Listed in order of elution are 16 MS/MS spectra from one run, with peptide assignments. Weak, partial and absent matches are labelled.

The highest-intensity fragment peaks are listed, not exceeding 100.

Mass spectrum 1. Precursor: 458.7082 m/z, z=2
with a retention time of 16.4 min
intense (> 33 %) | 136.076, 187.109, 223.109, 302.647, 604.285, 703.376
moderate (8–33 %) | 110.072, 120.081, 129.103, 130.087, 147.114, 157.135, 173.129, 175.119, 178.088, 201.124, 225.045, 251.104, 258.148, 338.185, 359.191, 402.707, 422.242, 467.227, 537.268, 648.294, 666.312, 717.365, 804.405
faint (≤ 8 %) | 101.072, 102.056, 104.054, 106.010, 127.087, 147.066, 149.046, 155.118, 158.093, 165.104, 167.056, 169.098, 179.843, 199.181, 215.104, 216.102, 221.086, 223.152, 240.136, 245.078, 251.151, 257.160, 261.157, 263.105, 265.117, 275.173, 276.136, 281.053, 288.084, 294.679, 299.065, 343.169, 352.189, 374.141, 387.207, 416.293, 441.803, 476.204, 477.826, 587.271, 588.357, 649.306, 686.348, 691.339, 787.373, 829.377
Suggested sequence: SYEDFQK
Assignment confidence: 99%
Modifications: none | Monoisotopic mass: 915.3974 Da | Precursor neutral mass: 915.402 Da
Matched peaks: 147.114 y1; 275.173 y2; 422.242 y3; 537.268 y4; 666.312 y5; 829.377 y6; 251.104 b2; 129.103 y1-H2O; 130.087 y1-NH3; 257.160 y2-H2O; 258.148 y2-NH3; 223.109 a2; 101.072 Imm-Q; 102.056 Imm-E; 120.081 Imm-F; 136.076 Imm-Y

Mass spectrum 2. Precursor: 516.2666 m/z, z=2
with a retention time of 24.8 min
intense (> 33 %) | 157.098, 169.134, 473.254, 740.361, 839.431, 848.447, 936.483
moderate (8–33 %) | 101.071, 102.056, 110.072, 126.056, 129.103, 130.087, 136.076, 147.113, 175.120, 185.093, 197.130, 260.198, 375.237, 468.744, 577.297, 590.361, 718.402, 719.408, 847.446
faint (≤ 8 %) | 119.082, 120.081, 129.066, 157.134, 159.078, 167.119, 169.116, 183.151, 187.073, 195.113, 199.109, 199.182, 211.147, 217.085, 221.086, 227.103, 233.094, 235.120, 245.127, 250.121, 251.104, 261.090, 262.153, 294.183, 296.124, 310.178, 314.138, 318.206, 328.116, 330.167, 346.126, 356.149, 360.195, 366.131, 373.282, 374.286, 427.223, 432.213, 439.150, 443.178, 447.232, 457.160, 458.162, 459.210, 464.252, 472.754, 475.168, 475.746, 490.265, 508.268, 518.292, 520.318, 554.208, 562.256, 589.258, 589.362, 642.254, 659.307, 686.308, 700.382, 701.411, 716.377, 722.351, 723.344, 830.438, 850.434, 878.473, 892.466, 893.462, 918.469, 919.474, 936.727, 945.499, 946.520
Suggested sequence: SPEESELLK
Assignment confidence: 90%
Modifications: none | Monoisotopic mass: 1030.5183 Da | Precursor neutral mass: 1030.519 Da
Matched peaks: 147.113 y1; 260.198 y2; 373.282 y3; 589.362 y5; 718.402 y6; 847.446 y7; 472.754 y8^2; 185.093 b2; 314.138 b3; 443.178 b4; 129.103 y1-H2O; 130.087 y1-NH3; 296.124 b3-H2O; 157.098 a2; 102.056 Imm-E

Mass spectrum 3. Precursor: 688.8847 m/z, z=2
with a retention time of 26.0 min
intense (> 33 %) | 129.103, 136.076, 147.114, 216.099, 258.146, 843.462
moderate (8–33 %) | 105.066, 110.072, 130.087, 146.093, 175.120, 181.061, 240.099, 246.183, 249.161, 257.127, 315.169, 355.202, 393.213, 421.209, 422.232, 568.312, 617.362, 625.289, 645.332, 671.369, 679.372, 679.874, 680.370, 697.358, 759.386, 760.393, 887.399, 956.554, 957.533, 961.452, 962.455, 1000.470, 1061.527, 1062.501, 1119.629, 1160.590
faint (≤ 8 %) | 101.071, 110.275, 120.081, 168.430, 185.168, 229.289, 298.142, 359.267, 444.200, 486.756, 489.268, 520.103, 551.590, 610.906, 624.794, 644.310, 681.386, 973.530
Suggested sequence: YGLSLPENKISR
Assignment confidence: 55%
Alternative assignments: QQFKENEILVK with an M+1 precursor [15%]; something unlisted [30%]
Precursor neutral mass: 1375.755 Da
Matched peaks (best match): 175.120 y1; 617.362 y5; 843.462 y7; 422.232 y7^2; 956.554 y8; 421.209 b4; 760.393 b7; 393.213 a4; 679.874 prec-H2O^2; 680.370 prec-NH3^2; 258.146 GLS internal; 136.076 Imm-Y

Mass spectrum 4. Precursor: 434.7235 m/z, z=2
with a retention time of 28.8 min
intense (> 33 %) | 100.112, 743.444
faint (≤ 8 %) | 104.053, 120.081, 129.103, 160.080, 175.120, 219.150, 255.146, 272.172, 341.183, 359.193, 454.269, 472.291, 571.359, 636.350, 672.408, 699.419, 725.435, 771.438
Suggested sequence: MTTVFGGR
Assignment confidence: 90%
Modifications: none | Monoisotopic mass: 867.4273 Da | Precursor neutral mass: 867.432 Da
Matched peaks: 175.120 y1; 636.350 y6; 104.053 Imm-M; 120.081 Imm-F

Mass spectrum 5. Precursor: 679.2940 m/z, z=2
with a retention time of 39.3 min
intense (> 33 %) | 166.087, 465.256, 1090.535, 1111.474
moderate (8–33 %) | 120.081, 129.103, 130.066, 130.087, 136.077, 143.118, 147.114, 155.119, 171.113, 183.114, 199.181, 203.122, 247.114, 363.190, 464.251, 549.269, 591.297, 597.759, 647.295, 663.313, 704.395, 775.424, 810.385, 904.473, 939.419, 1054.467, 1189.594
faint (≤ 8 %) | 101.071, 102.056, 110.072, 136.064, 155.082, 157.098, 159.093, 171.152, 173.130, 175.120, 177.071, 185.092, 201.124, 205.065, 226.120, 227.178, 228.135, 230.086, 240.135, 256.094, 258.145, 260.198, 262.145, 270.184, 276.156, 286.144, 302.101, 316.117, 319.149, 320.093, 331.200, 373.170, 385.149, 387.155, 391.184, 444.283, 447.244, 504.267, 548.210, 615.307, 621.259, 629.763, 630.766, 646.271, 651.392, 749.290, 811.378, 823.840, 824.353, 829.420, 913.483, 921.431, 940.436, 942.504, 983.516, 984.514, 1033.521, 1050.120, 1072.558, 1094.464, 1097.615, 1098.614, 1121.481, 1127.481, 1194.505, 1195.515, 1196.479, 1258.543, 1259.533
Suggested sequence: VM[Oxidation]GDEFNWSEK
Assignment confidence: 99%
Modifications: oxidation on M2 | Monoisotopic mass: 1356.5656 Da | Precursor neutral mass: 1356.573 Da
Matched peaks: 147.114 y1; 276.156 y2; 363.190 y3; 549.269 y4; 663.313 y5; 810.385 y6; 939.419 y7; 1054.467 y8; 1111.474 y9; 629.763 y10^2; 247.114 b2; 548.210 b5; 129.103 y1-H2O; 130.087 y1-NH3; 258.145 y2-H2O; 646.271 y5-NH3; 921.431 y7-H2O; 1094.464 y9-NH3; 597.759 y10-CH4SO^2; 183.114 b2-CH4SO; 240.135 b3-CH4SO; 647.295 prec-CH4SO^2; 302.101 GDE internal; 320.093 M[Oxidation]GD internal; 102.056 Imm-E; 120.081 Imm-F; 159.093 Imm-W

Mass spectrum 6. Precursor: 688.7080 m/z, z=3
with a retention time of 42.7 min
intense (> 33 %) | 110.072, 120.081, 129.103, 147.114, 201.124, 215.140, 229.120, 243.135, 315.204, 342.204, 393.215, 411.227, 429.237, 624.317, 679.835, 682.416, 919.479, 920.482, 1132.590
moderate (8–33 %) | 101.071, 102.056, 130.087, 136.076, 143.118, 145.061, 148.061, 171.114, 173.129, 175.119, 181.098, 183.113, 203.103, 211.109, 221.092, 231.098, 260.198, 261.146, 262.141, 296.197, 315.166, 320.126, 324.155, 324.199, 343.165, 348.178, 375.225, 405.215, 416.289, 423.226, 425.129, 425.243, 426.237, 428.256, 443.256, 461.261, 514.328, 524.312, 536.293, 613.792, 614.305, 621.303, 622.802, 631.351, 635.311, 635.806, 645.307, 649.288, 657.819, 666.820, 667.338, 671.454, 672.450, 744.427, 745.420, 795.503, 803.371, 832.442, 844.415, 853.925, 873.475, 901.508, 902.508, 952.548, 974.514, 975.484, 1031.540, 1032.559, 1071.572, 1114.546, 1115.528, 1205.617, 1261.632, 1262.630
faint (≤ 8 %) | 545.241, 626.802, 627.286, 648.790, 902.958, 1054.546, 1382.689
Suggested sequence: KDHM[Oxidation]YLQLSHLPPEVLK
Assignment confidence: 90%
Modifications: oxidation on M4 | Monoisotopic mass: 2063.0874 Da | Precursor neutral mass: 2063.102 Da
Matched peaks: 147.114 y1; 260.198 y2; 682.416 y6; 795.503 y7; 635.311 b10^2; 1382.689 b11; 902.958 b15^2; 129.103 y1-H2O; 130.087 y1-NH3; 1114.546 b9-H2O; 1115.528 b9-NH3; 1205.617 b10-CH4SO; 626.802 b10-NH3^2; 844.415 b14-H2O^2; 1032.559 prec^2; 101.071 Imm-Q; 102.056 Imm-E; 110.072 Imm-H; 136.076 Imm-Y

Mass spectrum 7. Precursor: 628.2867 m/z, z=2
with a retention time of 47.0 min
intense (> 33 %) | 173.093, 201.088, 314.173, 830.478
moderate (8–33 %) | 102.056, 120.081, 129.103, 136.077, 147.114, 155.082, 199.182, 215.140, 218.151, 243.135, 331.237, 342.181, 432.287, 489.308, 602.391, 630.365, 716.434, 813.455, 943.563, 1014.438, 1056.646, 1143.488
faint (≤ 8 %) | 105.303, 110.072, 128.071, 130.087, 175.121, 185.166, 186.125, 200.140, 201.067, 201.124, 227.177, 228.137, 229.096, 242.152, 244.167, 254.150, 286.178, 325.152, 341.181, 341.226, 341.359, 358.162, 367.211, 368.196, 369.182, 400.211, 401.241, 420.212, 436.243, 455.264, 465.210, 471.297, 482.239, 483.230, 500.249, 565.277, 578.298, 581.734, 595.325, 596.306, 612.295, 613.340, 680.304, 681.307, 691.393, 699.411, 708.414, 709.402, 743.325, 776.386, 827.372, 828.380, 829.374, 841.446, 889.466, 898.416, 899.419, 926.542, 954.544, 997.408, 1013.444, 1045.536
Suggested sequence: IEDAFDEFNR
Assignment confidence: 90%
Modifications: none | Monoisotopic mass: 1254.5517 Da | Precursor neutral mass: 1254.559 Da
Matched peaks: 175.121 y1; 565.277 y4; 680.304 y5; 827.372 y6; 898.416 y7; 1013.444 y8; 243.135 b2; 358.162 b3; 215.140 a2; 102.056 Imm-E; 120.081 Imm-F

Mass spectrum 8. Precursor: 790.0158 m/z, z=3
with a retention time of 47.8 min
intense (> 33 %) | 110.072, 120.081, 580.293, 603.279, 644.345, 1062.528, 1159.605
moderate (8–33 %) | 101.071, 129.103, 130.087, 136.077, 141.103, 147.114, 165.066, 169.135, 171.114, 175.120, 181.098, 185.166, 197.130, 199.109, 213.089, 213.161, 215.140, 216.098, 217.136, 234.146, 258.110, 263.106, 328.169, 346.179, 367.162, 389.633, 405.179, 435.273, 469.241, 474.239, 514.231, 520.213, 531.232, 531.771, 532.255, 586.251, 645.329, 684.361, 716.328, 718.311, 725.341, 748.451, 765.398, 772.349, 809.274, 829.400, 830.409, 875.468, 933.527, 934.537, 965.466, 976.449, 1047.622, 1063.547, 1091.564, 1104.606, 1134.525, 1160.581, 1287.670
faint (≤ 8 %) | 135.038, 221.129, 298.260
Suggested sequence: FDDSNDDPTTTPPAESQDIFR
Assignment confidence: 90%
Modifications: none | Monoisotopic mass: 2367.0139 Da | Precursor neutral mass: 2367.026 Da
Matched peaks: 175.120 y1; 435.273 y3; 765.398 y6; 965.466 y8; 1062.528 y9; 531.771 y9^2; 580.293 y10^2; 263.106 b2; 809.274 b7; 474.239 y8-H2O^2; 829.400 y15-NH3^2; 101.071 Imm-Q; 120.081 Imm-F

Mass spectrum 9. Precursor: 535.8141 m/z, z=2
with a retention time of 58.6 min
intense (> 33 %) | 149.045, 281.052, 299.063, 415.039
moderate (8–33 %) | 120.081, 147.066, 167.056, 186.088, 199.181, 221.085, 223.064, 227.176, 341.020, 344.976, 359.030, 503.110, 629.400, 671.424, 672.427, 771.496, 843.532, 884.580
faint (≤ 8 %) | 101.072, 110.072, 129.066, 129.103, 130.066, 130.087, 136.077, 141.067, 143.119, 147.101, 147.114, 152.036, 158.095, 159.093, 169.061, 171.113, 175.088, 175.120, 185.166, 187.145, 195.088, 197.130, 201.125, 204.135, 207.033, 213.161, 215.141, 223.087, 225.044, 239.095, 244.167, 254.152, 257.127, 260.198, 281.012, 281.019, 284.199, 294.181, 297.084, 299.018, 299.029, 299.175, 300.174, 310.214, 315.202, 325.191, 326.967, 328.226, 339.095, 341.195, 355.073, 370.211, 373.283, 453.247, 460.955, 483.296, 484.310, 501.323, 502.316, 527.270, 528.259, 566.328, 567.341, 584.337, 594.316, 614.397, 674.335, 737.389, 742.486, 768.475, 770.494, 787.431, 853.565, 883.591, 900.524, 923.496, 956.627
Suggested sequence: GLLIFWHGK
Assignment confidence: 90%
Modifications: none | Monoisotopic mass: 1069.6073 Da | Precursor neutral mass: 1069.614 Da
Matched peaks: 147.114 y1; 204.135 y2; 341.195 y3; 527.270 y4; 674.335 y5; 787.431 y6; 900.524 y7; 171.113 b2; 284.199 b3; 129.103 y1-H2O; 130.087 y1-NH3; 143.119 a2; 110.072 Imm-H; 120.081 Imm-F; 159.093 Imm-W
Likely co-fragmented peptide: IITIGAQLLK (2+, m/z 535.36): 227.176 b2; 260.198 y2; 328.226 b3; 373.283 y3; 629.400 y6; 742.486 y7; 843.532 y8

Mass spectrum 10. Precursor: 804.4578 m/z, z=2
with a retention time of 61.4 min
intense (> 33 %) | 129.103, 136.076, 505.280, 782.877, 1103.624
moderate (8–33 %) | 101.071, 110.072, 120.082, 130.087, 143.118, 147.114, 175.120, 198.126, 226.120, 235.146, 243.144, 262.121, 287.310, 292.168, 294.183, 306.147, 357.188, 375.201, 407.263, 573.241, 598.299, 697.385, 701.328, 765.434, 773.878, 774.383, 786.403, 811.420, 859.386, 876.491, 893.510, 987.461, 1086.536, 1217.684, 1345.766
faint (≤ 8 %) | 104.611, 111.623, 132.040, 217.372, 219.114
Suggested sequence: VYKNPIQGMAVIFK
Assignment confidence: 99%
Modifications: none | Monoisotopic mass: 1606.8905 Da | Precursor neutral mass: 1606.901 Da
Matched peaks: 147.114 y1; 294.183 y2; 407.263 y3; 765.434 y7; 1103.624 y10; 1217.684 y11; 1345.766 y12; 505.280 b4; 129.103 y1-H2O; 130.087 y1-NH3; 235.146 a2; 598.299 PIQGMA internal; 101.071 Imm-Q; 120.082 Imm-F; 136.076 Imm-Y

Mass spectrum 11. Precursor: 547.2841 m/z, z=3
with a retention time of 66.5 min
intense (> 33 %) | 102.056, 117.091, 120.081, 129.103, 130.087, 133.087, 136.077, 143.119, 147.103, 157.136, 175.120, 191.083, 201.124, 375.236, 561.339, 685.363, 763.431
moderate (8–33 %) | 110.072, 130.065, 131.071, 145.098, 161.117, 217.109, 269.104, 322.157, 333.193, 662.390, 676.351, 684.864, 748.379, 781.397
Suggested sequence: YWGIEVETTSVLSR
Assignment confidence: 90%
Modifications: none | Monoisotopic mass: 1638.8253 Da | Precursor neutral mass: 1638.830 Da
Matched peaks: 175.120 y1; 375.236 y3; 561.339 y5; 662.390 y6; 763.431 y7; 748.379 b6; 322.157 a2; 102.056 Imm-E; 136.077 Imm-Y

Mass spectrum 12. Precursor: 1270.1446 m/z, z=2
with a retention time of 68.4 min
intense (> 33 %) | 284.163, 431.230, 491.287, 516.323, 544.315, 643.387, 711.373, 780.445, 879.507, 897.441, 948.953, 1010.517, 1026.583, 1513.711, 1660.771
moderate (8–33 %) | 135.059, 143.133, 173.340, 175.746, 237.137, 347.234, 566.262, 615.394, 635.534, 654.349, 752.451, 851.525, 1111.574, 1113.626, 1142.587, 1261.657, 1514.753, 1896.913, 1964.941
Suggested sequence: SPVFIVHVFSGEETLGEGYGSSLK
Assignment confidence: 99%
Modifications: none | Monoisotopic mass: 2538.2642 Da | Precursor neutral mass: 2538.275 Da
Matched peaks: 347.234 y3; 491.287 y5; 654.349 y6; 711.373 y7; 897.441 y9; 1010.517 y10; 1111.574 y11; 1513.711 y15; 1660.771 y16; 1896.913 y18; 948.953 y18^2; 284.163 b3; 431.230 b4; 544.315 b5; 643.387 b6; 780.445 b7; 879.507 b8; 1026.583 b9; 1113.626 b10; 516.323 a5; 615.394 a6; 752.451 a7; 851.525 a8; 1261.657 prec-NH3^2; 237.137 VH internal

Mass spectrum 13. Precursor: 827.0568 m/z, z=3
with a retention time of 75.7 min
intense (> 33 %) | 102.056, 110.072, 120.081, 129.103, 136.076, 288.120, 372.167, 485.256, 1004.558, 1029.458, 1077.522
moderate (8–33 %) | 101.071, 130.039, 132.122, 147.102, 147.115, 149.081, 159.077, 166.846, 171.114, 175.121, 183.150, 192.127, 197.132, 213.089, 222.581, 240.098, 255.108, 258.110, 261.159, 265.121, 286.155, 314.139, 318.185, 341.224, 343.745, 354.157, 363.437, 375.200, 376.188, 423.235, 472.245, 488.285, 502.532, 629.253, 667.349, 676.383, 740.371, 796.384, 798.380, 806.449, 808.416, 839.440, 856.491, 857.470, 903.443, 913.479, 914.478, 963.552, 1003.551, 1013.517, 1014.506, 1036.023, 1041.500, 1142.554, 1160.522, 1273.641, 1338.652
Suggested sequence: TGEIAAGDEANILM[Oxidation]SSYAM[Oxidation]VFTR
Assignment confidence: 90%
Modifications: oxidation on M14 and oxidation on M19 | Monoisotopic mass: 2478.1407 Da | Precursor neutral mass: 2478.149 Da
Matched peaks: 175.121 y1; 423.235 y3; 740.371 y6; 903.443 y7; 1077.522 y9; 159.077 b2; 288.120 b3; 472.245 b5; 1029.458 b11; 1142.554 b12; 676.383 y6-CH4SO; 1013.517 y9-CH4SO; 1273.641 y11-CH4SO; 102.056 Imm-E; 120.081 Imm-F; 136.076 Imm-Y

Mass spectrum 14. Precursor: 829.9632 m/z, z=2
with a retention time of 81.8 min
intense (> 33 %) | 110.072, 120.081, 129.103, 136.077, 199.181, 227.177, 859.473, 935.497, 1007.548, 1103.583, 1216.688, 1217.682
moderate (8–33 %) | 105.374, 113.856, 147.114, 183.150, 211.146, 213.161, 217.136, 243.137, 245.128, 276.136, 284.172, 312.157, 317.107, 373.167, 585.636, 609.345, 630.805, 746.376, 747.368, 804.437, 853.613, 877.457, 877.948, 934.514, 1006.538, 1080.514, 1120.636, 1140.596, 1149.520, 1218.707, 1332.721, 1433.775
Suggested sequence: ILTDPLFSDFLIHK
Assignment confidence: 90%
Modifications: none | Monoisotopic mass: 1657.9079 Da | Precursor neutral mass: 1657.912 Da
Matched peaks: 147.114 y1; 284.172 y2; 859.473 y7; 1006.538 y8; 1216.688 y10; 227.177 b2; 129.103 y1-H2O; 199.181 a2; 110.072 Imm-H; 120.081 Imm-F

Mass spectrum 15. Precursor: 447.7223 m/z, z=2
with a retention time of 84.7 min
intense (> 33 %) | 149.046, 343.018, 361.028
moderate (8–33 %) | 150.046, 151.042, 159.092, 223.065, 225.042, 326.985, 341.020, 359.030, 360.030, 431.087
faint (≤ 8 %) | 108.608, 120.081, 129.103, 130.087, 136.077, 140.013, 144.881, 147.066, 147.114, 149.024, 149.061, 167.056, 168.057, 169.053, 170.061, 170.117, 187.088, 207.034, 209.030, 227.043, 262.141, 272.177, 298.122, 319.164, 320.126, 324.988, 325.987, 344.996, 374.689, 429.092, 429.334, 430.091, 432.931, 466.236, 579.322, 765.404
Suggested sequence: [Acetyl]-SWLFGDK
Assignment confidence: 90%
Modifications: acetylation on the N-terminus | Monoisotopic mass: 893.4283 Da | Precursor neutral mass: 893.430 Da
Matched peaks: 147.114 y1; 262.141 y2; 319.164 y3; 466.236 y4; 579.322 y5; 765.404 y6; 129.103 y1-H2O; 130.087 y1-NH3; 374.689 y6-NH3^2; 298.122 b2-H2O; 120.081 Imm-F; 159.092 Imm-W

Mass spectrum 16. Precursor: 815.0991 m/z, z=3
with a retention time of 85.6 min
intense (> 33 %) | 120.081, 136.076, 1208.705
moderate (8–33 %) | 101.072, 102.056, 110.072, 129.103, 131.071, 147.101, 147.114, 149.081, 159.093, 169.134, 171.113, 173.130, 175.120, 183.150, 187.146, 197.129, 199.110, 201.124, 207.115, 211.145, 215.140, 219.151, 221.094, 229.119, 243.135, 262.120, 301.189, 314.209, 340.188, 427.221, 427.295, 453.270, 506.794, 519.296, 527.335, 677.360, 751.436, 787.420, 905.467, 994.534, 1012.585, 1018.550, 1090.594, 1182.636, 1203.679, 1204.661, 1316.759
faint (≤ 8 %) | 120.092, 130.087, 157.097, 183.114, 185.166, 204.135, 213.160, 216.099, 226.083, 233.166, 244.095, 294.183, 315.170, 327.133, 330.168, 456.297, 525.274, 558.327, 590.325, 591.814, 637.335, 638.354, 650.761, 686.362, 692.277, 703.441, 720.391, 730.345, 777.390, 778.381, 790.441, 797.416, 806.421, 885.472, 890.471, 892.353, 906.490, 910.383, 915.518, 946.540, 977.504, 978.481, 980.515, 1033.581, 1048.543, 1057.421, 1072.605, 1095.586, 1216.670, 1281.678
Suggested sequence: SLNILNNTTLTYTNELIGSSFK
Assignment confidence: 90%
Modifications: none | Monoisotopic mass: 2442.2642 Da | Precursor neutral mass: 2442.275 Da
Matched peaks: 147.114 y1; 294.183 y2; 525.274 y5; 638.354 y6; 751.436 y7; 994.534 y9; 1095.586 y10; 787.420 y14^2; 201.124 b2; 315.170 b3; 129.103 y1-H2O; 130.087 y1-NH3; 977.504 y9-NH3; 183.114 b2-H2O; 173.130 a2; 102.056 Imm-E; 120.081 Imm-F; 136.076 Imm-Y

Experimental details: This sample is of Saccharomyces cerevisiae origin. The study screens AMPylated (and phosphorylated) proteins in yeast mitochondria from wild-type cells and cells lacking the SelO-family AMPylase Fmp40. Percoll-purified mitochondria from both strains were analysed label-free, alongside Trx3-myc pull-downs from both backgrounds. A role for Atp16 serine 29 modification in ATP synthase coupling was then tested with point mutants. The proteins had been digested by trypsin. MS2 fragmentation method: HCD.